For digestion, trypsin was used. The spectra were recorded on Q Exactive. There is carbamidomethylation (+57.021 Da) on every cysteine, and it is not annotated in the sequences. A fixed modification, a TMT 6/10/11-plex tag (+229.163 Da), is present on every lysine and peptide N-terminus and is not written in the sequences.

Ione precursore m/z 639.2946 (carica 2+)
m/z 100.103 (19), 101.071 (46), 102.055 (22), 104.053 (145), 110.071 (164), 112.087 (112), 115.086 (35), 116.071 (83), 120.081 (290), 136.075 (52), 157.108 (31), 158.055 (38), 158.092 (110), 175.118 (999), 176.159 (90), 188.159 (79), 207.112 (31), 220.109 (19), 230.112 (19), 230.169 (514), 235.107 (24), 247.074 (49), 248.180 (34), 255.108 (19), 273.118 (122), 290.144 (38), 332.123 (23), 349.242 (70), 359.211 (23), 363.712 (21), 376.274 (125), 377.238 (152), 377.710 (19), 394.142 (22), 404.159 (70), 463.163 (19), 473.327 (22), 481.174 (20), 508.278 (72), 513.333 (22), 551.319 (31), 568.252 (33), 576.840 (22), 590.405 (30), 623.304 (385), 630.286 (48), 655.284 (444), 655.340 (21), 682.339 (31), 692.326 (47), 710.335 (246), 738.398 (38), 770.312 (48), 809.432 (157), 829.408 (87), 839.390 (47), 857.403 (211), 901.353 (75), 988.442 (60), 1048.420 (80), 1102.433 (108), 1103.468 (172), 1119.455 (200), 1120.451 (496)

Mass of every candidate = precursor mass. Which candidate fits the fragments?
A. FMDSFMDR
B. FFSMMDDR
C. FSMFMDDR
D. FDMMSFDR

Selected: A, FMDSFMDR. The matched b and y ions number 13 for A, 6 for B, 6 for C and 8 for D.

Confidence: very strong, 99%
Annotation:
- y1, 175.118
- cleaved tag, 230.169
- y5, 655.284
- b3, 623.304
- imm. F, 120.081
- b4, 710.335
- b5, 857.403
- b7, 1103.468
- b1, 377.238
- imm. M, 104.053
- y2-NH3, 273.118
- imm. R-NH3, 112.087
- y1-NH3, 158.092
- a5, 829.408
- y7, 901.353
- b2, 508.278
- a1, 349.242
- y3-NH3, 404.159
- b6, 988.442
- internal-MD, 247.074
- y6, 770.312
- prec-H2O^2, 630.286
- b4-H2O, 692.326
- b5-H2O, 839.390
- y2, 290.144
- y4, 568.252
- internal-SF-CO, 207.112
- a4, 682.339
- y1-H2O, 157.108
- internal-SF, 235.107
- internal-FMD, 394.142
- internal-MDSF, 481.174